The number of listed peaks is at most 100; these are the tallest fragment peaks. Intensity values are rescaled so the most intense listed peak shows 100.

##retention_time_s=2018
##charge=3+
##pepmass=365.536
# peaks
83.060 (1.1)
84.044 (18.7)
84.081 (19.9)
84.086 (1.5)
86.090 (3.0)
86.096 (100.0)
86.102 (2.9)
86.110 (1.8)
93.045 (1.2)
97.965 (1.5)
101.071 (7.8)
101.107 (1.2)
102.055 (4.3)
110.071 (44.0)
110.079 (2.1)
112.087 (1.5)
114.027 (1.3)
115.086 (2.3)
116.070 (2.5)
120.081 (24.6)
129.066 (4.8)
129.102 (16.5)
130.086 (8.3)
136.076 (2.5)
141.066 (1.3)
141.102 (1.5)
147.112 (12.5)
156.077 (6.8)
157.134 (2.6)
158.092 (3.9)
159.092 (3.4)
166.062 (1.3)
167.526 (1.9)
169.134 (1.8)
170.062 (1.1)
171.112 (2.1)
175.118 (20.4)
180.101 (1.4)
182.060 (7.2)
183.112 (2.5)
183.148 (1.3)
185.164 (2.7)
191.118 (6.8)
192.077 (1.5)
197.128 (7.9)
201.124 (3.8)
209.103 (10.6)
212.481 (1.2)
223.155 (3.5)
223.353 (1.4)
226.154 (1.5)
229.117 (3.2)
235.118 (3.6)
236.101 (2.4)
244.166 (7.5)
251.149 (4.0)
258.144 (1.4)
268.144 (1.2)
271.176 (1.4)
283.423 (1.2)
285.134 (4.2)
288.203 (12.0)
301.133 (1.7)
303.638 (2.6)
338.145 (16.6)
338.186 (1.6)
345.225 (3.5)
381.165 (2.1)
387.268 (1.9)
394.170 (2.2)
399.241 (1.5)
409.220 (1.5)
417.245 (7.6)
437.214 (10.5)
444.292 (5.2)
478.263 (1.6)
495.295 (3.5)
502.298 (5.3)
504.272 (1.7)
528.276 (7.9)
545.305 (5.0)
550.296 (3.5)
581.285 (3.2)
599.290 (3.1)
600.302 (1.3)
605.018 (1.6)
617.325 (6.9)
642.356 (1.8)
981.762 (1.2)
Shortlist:
1) AHEVLQELR (0.99)
Share of listed intensity explained: 53% | Bond coverage: 7 of 8 | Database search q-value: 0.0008 | Organism: Homo sapiens | Measured neutral mass: 1093.586 Da | Residues the ladder does not order: A1-H2
Peak annotations:
- y1+, 175.12
- y2+, 288.20
- y3+, 417.25
- y4+, 545.31
- b2+, 209.10
- b3+, 338.15
- b4+, 437.21
- b5+, 550.30
- y1-NH3+, 158.09
- y2-NH3+, 271.18
- y4-NH3+, 528.28
- a4+, 409.22
- int. EV-CO, 201.12
- int. EV, 229.12
- immonium E-H2O, 84.04
- immonium L/I, 86.10
- immonium Q, 101.07
- immonium E, 102.06
- immonium H, 110.07
- immonium R-NH3, 112.09

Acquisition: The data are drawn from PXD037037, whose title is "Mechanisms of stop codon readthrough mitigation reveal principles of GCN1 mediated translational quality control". Species listed for the study: Caenorhabditis elegans and Homo sapiens. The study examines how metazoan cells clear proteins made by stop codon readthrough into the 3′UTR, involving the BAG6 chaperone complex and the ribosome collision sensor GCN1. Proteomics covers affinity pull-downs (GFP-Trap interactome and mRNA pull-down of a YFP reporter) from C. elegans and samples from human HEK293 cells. Enzymatic digestion was performed using trypsin. MS2 spectra: HCD, acquired on Q Exactive HF.